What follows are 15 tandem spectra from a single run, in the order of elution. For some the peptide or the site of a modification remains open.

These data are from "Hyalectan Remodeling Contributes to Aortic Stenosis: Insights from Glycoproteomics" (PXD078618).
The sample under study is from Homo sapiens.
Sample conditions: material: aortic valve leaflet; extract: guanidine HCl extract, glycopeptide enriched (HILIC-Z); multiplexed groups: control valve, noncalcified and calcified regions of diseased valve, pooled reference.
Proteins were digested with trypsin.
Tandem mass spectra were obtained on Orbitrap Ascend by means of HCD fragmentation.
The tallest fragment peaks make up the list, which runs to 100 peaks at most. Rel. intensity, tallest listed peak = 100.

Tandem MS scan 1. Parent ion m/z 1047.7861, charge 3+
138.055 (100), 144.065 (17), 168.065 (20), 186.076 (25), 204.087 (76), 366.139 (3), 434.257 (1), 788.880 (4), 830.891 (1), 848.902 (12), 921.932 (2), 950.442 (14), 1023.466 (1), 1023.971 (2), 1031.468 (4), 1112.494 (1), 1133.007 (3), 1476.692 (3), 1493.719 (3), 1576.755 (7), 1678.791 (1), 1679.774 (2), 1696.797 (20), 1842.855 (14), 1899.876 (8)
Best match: unassigned
Measured neutral mass: 3140.336 Da

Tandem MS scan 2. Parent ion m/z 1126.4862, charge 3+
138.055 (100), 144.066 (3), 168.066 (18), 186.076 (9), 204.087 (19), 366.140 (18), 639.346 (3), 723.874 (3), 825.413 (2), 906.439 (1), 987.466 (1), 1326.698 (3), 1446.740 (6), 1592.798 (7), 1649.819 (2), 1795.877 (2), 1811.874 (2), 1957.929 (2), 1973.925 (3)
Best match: no confident match
Measured neutral mass: 3376.437 Da

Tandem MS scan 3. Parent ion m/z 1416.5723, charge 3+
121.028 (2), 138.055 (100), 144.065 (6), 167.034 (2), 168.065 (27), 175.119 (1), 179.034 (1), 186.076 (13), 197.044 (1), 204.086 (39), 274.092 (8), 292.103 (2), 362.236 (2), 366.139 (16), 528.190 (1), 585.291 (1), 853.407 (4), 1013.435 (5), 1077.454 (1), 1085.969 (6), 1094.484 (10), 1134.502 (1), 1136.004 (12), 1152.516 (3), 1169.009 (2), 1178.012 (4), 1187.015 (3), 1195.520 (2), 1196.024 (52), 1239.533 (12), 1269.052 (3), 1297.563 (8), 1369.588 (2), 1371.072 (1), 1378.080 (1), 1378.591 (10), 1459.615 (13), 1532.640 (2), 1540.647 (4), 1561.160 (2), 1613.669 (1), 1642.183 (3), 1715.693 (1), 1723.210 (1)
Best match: [TMTpro]-GPN[Glycan:HexNAc4Hex5Fuc1NeuAc1]C[Carbamidomethyl]SEPEC[Carbamidomethyl]PGNC[Carbamidomethyl]HLR (90%)
Modified residues: a TMTpro tag on the N-terminus, an N-glycan of composition HexNAc4Hex5Fuc1NeuAc1 on N3, carbamidomethylation on C4, carbamidomethylation on C9 and carbamidomethylation on C13; Cleavages seen: 6 of 15; Measured neutral mass: 4246.695 Da
Assignments: 175.119 = y1, 585.291 = y4, 853.407 = y7, 1013.435 = y8, 1239.533 = y10, 362.236 = b1, 138.055 = HexNAc fragment, 144.065 = HexNAc fragment, 168.065 = HexNAc-2H2O, 186.076 = HexNAc-H2O, 204.086 = HexNAc, 274.092 = NeuAc-H2O, 292.103 = NeuAc, 366.139 = HexHexNAc, 528.190 = Hex2HexNAc, 1094.484 = Y0^2+, 1196.024 = Y1^2+, 1269.052 = Y1+Fuc^2+, 1297.563 = Y2^2+, 1378.591 = Y3^2+, 1459.615 = Y4^2+, 1540.647 = Y5^2+

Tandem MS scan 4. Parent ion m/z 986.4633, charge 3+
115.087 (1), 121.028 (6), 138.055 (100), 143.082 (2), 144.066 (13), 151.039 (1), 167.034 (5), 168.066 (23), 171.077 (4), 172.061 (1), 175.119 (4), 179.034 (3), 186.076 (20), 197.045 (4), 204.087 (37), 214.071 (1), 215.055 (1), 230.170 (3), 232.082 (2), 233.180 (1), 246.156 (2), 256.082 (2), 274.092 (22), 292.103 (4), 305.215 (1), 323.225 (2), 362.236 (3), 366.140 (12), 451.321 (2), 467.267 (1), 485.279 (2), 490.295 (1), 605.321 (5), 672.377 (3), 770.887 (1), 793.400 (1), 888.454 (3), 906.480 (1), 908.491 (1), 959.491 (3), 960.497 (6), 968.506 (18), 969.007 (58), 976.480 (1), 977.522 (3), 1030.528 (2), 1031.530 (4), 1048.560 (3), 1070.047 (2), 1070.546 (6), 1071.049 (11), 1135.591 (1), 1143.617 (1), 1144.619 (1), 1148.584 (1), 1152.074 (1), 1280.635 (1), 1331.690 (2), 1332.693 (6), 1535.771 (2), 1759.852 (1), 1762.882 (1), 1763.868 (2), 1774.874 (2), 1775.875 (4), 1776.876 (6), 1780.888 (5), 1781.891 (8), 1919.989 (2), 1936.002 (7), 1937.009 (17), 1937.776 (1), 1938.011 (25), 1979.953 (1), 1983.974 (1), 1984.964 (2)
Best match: [TMTpro]-GQDSTIAASEQQVAAR + O-linked sugar of composition HexNAc2Hex2NeuAc1 (+1021.360 Da) (site open) (90%)
Measured neutral mass: 2956.368 Da
Assignments: 175.119 = y1, 246.156 = y2, 672.377 = y6, 888.454 = y8, 959.491 = y9, 1030.528 = y10, 1143.617 = y11, 1331.690 = y13, 362.236 = b1, 490.295 = b2, 605.321 = b3, 793.400 = b5, 906.480 = b6, 977.522 = b7, 1048.560 = b8, 1135.591 = b9, 960.497 = b7-NH3, 1031.530 = b8-NH3, 138.055 = HexNAc fragment, 144.066 = HexNAc fragment, 168.066 = HexNAc-2H2O, 186.076 = HexNAc-H2O, 204.087 = HexNAc, 274.092 = NeuAc-H2O, 292.103 = NeuAc, 366.140 = HexHexNAc, 968.506 = Y0^2+, 1070.047 = Y1^2+, 1936.002 = Y0, 115.087 = internal AA-CO, 143.082 = internal AA, 305.215 = whole tag, 1070.546 = Y1^2+ isotope, 1071.049 = Y1^2+ 2nd isotope, 1144.619 = y11 isotope

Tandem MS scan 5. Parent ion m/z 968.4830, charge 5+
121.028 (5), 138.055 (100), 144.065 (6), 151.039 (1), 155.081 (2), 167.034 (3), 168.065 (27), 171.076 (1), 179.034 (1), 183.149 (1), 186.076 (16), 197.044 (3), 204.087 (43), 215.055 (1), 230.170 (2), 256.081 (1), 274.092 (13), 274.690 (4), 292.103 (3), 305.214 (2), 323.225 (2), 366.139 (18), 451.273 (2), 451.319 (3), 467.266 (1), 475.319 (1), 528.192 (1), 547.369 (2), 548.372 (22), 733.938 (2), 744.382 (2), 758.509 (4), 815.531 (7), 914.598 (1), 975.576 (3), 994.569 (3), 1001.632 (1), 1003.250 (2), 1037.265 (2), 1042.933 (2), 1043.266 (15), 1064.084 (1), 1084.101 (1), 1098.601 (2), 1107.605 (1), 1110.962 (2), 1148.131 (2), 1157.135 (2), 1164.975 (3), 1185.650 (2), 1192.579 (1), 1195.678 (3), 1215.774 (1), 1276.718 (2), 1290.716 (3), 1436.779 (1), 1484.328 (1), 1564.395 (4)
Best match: no confident match
Measured neutral mass: 4837.379 Da

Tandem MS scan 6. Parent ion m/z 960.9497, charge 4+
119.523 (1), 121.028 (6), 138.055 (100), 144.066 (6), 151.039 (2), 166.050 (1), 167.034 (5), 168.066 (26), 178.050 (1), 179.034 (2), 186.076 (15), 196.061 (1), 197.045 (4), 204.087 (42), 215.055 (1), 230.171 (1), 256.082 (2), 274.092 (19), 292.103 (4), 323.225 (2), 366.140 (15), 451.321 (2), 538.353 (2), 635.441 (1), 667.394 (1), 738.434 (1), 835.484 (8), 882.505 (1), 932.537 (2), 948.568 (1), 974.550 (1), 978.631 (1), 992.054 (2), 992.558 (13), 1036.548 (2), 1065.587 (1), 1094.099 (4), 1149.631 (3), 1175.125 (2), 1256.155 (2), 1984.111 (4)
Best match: [TMTpro]-N[Glycan:HexNAc4Hex5Fuc1NeuAc1]ETLALPAESK[TMTpro] (90%)
Modified residues: a TMTpro tag on the N-terminus, an N-glycan of composition HexNAc4Hex5Fuc1NeuAc1 on N1 and a TMTpro tag on K11; Cleavages seen: 6 of 10; Measured neutral mass: 3839.770 Da
Assignments: 451.321 = y1, 538.353 = y2, 667.394 = y3, 738.434 = y4, 835.484 = y5, 948.568 = y6, 138.055 = HexNAc fragment, 144.066 = HexNAc fragment, 168.066 = HexNAc-2H2O, 186.076 = HexNAc-H2O, 204.087 = HexNAc, 274.092 = NeuAc-H2O, 292.103 = NeuAc, 366.140 = HexHexNAc, 992.558 = Y1^2+, 1065.587 = Y1+Fuc^2+, 1094.099 = Y2^2+, 1175.125 = Y3^2+, 1256.155 = Y4^2+, 1984.111 = Y1

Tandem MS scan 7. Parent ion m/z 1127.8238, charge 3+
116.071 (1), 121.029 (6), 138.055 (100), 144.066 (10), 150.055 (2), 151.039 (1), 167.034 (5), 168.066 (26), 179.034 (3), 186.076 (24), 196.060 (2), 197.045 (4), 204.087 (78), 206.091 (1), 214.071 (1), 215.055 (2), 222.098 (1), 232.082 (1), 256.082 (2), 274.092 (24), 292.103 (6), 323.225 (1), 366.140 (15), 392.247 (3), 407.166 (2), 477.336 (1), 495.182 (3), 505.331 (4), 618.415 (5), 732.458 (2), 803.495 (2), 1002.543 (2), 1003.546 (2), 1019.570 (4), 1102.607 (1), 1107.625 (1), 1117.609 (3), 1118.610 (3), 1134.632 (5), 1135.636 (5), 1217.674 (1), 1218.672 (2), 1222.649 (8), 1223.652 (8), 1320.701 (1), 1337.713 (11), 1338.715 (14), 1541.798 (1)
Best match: [TMTpro]-SIIN[Glycan:HexNAc5Hex4NeuAc2]ATDP via the M+1 peak (90%)
Modified residues: a TMTpro tag on the N-terminus and an N-glycan of composition HexNAc5Hex4NeuAc2 on N4; Cleavages seen: 6 of 7; Measured neutral mass: 3380.450 Da (M+1 peak)
Assignments: 116.071 = y1, 392.247 = b1, 505.331 = b2, 618.415 = b3, 732.458 = b4, 803.495 = b5, 1019.570 = b7, 1002.543 = b7-NH3, 477.336 = a2, 138.055 = HexNAc fragment, 144.066 = HexNAc fragment, 168.066 = HexNAc-2H2O, 186.076 = HexNAc-H2O, 204.087 = HexNAc, 274.092 = NeuAc-H2O, 292.103 = NeuAc, 366.140 = HexHexNAc, 1134.632 = Y0, 1337.713 = Y1, 1003.546 = b7-NH3 isotope, 1135.636 = Y0 isotope, 1338.715 = Y1 isotope

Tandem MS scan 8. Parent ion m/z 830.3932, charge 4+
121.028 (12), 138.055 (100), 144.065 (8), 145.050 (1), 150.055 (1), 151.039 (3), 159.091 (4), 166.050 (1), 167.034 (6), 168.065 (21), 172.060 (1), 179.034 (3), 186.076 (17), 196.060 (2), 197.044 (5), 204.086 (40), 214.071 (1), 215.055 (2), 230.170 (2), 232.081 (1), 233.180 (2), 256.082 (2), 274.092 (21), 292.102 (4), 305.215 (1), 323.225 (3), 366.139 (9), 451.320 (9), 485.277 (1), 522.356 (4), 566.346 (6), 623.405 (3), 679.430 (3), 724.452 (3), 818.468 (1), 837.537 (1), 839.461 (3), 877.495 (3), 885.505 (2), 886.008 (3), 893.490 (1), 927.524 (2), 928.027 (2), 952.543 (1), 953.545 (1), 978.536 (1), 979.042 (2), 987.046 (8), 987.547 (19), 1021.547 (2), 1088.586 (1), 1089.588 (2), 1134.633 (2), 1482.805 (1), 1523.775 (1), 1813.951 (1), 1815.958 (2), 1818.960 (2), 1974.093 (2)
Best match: [TMTpro]-N[Glycan:HexNAc3Hex4NeuAc1]VTAQIC[Carbamidomethyl]IDK[TMTpro] (90%)
Modified residues: a TMTpro tag on the N-terminus, an N-glycan of composition HexNAc3Hex4NeuAc1 on N1, carbamidomethylation on C7 and a TMTpro tag on K10; Cleavages seen: 5 of 9; Measured neutral mass: 3317.544 Da
Assignments: 451.320 = y1, 566.346 = y2, 679.430 = y3, 839.461 = y4, 952.543 = y5, 818.468 = b5, 138.055 = HexNAc fragment, 144.065 = HexNAc fragment, 168.065 = HexNAc-2H2O, 186.076 = HexNAc-H2O, 204.086 = HexNAc, 274.092 = NeuAc-H2O, 292.102 = NeuAc, 366.139 = HexHexNAc, 885.505 = Y0^2+, 987.046 = Y1^2+, 1088.586 = Y2^2+, 305.215 = whole tag, 886.008 = Y0^2+ isotope, 953.545 = y5 isotope

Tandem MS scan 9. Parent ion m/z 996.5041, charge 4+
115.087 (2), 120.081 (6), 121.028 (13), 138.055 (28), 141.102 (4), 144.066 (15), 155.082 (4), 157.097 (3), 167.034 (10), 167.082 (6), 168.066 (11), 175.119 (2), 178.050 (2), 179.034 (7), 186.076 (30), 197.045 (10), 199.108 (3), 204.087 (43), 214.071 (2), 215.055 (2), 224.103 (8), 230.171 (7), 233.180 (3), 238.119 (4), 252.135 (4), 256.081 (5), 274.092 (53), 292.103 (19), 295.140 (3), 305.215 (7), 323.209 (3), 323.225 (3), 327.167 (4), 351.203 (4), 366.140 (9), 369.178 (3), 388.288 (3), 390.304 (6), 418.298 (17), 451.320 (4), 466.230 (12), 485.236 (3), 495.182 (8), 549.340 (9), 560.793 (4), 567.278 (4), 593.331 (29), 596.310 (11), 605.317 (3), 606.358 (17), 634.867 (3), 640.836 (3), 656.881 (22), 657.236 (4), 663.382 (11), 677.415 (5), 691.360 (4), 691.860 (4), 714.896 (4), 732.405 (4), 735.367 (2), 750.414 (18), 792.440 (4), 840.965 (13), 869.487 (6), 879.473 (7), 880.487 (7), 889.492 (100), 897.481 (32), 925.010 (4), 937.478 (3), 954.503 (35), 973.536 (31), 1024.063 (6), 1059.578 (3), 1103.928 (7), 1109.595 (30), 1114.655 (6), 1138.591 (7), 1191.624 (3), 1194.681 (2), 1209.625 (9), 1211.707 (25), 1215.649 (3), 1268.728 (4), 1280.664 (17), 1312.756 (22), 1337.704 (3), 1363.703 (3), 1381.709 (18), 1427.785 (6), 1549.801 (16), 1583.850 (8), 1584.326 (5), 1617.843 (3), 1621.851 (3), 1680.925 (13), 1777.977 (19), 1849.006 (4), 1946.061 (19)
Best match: [TMTpro]-IMNSFGPSAATPAPPGVDTPPPSRPEK[TMTpro] plus O-linked sugar of composition HexNAc1Hex1NeuAc1 (+656.228 Da), site not determined (90%)
Measured neutral mass: 3981.987 Da
Assignments: 451.320 = y1, 677.415 = y3, 1114.655 = y7, 1211.707 = y8, 606.358 = y8^2+, 1312.756 = y9, 656.881 = y9^2+, 1427.785 = y10, 792.440 = y12^2+, 1680.925 = y13, 840.965 = y13^2+, 1777.977 = y14, 889.492 = y14^2+, 593.331 = y14^3+, 1849.006 = y15, 925.010 = y15^2+, 1946.061 = y16, 973.536 = y16^2+, 1024.063 = y17^2+, 1059.578 = y18^2+, 1215.649 = y22^2+, 418.298 = b1, 549.340 = b2, 663.382 = b3, 750.414 = b4, 897.481 = b5, 954.503 = b6, 1138.591 = b8, 1209.625 = b9, 1280.664 = b10, 1381.709 = b11, 1549.801 = b13, 1194.681 = y8-NH3, 880.487 = y14-H2O^2+, 732.405 = b4-H2O, 879.473 = b5-H2O, 937.478 = b6-NH3, 1191.624 = b9-H2O, 1363.703 = b11-H2O, 390.304 = a1, 869.487 = a5, 138.055 = HexNAc fragment, 144.066 = HexNAc fragment, 168.066 = HexNAc-2H2O, 186.076 = HexNAc-H2O, 204.087 = HexNAc, 274.092 = NeuAc-H2O, 292.103 = NeuAc, 366.140 = HexHexNAc, 657.236 = HexHexNAcNeuAc, 1109.595 = Y0^3+, 155.082 = internal GP, 157.097 = internal GV, 199.108 = internal TP, 252.135 = internal PPG, 327.167 = internal PSAA, 351.203 = internal PPGV, 369.178 = internal PGVD, 466.230 = internal PPGVD, 567.278 = internal PPGVDT, 120.081 = Imm-F, 305.215 = whole tag

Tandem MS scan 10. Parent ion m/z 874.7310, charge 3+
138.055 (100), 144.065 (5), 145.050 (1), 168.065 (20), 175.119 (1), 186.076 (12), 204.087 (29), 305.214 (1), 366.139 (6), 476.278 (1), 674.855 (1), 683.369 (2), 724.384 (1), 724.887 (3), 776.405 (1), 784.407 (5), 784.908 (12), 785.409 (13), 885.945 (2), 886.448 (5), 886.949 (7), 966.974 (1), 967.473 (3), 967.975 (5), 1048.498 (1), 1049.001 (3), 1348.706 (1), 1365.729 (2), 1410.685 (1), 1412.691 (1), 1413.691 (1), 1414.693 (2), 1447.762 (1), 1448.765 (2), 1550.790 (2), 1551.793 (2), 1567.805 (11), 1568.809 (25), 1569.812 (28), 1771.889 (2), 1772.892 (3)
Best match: unassigned
Measured neutral mass: 2621.171 Da

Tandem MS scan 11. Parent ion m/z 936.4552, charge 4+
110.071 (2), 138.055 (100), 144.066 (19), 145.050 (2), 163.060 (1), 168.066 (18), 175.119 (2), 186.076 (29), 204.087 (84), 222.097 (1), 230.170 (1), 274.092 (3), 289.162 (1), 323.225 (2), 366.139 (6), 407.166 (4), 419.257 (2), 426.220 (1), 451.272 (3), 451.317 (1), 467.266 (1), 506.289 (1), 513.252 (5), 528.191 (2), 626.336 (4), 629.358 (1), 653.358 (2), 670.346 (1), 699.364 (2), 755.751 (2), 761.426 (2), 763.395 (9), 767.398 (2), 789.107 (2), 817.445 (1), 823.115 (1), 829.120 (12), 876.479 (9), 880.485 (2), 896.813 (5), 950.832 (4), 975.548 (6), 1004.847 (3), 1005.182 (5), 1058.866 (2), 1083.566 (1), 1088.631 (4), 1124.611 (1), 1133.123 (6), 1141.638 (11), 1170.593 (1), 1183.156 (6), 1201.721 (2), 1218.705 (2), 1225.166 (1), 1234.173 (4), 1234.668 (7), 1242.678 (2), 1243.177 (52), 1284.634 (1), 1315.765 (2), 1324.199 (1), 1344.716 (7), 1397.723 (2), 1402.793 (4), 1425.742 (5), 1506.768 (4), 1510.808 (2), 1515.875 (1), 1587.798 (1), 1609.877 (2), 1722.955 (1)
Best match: [TMTpro]-NSFN[Glycan:HexNAc4Hex4]ISNLLVLHLSHNR (90%)
Modified residues: a TMTpro tag on the N-terminus and an N-glycan of composition HexNAc4Hex4 on N4; Cleavages seen: 16 of 16; Measured neutral mass: 3741.792 Da
Assignments: 175.119 = y1, 289.162 = y2, 426.220 = y3, 513.252 = y4, 626.336 = y5, 763.395 = y6, 876.479 = y7, 975.548 = y8, 1088.631 = y9, 1201.721 = y10, 1315.765 = y11, 1402.793 = y12, 1515.875 = y13, 419.257 = b1, 506.289 = b2, 653.358 = b3, 767.398 = b4, 880.485 = b5, 138.055 = HexNAc fragment, 144.066 = HexNAc fragment, 168.066 = HexNAc-2H2O, 186.076 = HexNAc-H2O, 204.087 = HexNAc, 366.139 = HexHexNAc, 528.191 = Hex2HexNAc, 761.426 = Y0^3+, 829.120 = Y1^3+, 896.813 = Y2^3+, 950.832 = Y3^3+, 1004.847 = Y4^3+, 1058.866 = Y5^3+, 1141.638 = Y0^2+, 1243.177 = Y1^2+, 1344.716 = Y2^2+, 1425.742 = Y3^2+, 1506.768 = Y4^2+, 1587.798 = Y5^2+, 110.071 = Imm-H, 1005.182 = Y4^3+ isotope

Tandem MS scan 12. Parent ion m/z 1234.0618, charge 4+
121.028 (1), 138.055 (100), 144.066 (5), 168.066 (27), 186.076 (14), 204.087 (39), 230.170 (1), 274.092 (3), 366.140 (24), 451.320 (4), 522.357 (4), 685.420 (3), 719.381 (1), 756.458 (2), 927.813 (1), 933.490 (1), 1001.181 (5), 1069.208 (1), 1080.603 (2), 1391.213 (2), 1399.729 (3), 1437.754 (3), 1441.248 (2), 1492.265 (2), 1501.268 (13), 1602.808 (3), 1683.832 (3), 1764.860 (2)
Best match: [TMTpro]-YELRVDLEDFENNTAYAK[TMTpro] carrying about 2134 Da of N-glycan of unsettled composition, taking the precursor as the M+1 isotope peak (90%)
Measured neutral mass: 4932.218 Da
Assignments: 451.320 = y1, 522.357 = y2, 685.420 = y3, 756.458 = y4, 1080.603 = b6, 1437.754 = b9, 719.381 = b9^2+, 138.055 = HexNAc fragment, 144.066 = HexNAc fragment, 168.066 = HexNAc-2H2O, 186.076 = HexNAc-H2O, 204.087 = HexNAc, 366.140 = HexHexNAc, 933.490 = Y0^3+, 1001.181 = Y1^3+, 1399.729 = Y0^2+, 1501.268 = Y1^2+, 1602.808 = Y2^2+, 1683.832 = Y3^2+, 1764.860 = Y4^2+

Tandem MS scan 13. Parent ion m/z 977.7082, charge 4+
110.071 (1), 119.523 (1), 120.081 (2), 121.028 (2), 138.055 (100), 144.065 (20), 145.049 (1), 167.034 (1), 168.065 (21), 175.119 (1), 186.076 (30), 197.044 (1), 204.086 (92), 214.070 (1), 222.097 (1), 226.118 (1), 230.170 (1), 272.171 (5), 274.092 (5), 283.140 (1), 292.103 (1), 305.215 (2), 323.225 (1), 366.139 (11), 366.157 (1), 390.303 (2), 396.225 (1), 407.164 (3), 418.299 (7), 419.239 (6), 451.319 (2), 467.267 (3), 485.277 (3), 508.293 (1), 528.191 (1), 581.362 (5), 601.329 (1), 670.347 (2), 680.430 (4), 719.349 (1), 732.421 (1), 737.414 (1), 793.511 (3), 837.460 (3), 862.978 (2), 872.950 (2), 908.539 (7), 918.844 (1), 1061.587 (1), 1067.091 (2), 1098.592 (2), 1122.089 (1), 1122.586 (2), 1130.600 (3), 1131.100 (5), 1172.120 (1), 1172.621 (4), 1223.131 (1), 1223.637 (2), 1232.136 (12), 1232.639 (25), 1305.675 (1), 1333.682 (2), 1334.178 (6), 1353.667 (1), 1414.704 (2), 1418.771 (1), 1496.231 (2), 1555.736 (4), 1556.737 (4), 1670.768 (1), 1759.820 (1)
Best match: [TMTpro]-IYVLDGTQNDTAFVFPR plus an N-glycan near 1648 Da; its composition is open (90%)
Measured neutral mass: 3906.804 Da
Assignments: 175.119 = y1, 272.171 = y2, 419.239 = y3, 837.460 = y7, 418.299 = b1, 581.362 = b2, 680.430 = b3, 793.511 = b4, 908.539 = b5, 390.303 = a1, 138.055 = HexNAc fragment, 144.065 = HexNAc fragment, 168.065 = HexNAc-2H2O, 186.076 = HexNAc-H2O, 204.086 = HexNAc, 366.139 = HexHexNAc, 528.191 = Hex2HexNAc, 1130.600 = Y0^2+, 1232.136 = Y1^2+, 1333.682 = Y2^2+, 1414.704 = Y3^2+, 120.081 = Imm-F, 305.215 = whole tag, 1131.100 = Y0^2+ isotope, 1232.639 = Y1^2+ isotope

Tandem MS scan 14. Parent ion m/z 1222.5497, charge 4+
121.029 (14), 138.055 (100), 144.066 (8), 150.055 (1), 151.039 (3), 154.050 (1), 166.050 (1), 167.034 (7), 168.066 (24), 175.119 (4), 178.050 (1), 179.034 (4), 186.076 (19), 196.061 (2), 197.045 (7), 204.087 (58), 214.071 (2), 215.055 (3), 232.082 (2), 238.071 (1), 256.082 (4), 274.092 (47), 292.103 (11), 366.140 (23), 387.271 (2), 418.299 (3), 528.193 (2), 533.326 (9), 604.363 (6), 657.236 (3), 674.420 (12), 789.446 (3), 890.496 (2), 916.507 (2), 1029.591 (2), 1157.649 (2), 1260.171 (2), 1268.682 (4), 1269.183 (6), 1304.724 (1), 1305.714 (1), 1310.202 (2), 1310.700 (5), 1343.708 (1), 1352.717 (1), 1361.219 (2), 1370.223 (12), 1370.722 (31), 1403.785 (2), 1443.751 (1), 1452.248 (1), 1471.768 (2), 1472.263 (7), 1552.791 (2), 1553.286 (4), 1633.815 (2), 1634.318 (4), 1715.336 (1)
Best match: [TMTpro]-LDAPTNLQFVNETDSTVLVR plus an N-glycan near 2351 Da; its composition is open (90%)
Measured neutral mass: 4886.170 Da
Assignments: 175.119 = y1, 387.271 = y3, 674.420 = y6, 789.446 = y7, 890.496 = y8, 418.299 = b1, 533.326 = b2, 604.363 = b3, 916.507 = b6, 1029.591 = b7, 1157.649 = b8, 1304.724 = b9, 1403.785 = b10, 138.055 = HexNAc fragment, 144.066 = HexNAc fragment, 168.066 = HexNAc-2H2O, 186.076 = HexNAc-H2O, 204.087 = HexNAc, 366.140 = HexHexNAc, 528.193 = Hex2HexNAc, 1268.682 = Y0^2+, 1370.223 = Y1^2+, 1471.768 = Y2^2+, 1552.791 = Y3^2+, 1633.815 = Y4^2+, 1269.183 = Y0^2+ isotope, 1370.722 = Y1^2+ isotope, 1472.263 = Y2^2+ isotope, 1553.286 = Y3^2+ isotope, 1634.318 = Y4^2+ isotope

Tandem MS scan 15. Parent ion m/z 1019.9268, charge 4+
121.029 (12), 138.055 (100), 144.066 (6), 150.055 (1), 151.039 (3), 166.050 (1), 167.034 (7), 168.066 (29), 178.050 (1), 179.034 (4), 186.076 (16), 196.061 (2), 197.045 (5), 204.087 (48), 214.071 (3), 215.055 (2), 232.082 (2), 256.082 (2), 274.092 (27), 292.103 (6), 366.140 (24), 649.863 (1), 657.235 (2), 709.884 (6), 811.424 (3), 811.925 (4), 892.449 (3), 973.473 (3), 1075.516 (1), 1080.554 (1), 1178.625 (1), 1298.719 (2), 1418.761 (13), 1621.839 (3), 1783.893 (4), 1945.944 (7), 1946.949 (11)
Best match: none found
Measured neutral mass: 4075.678 Da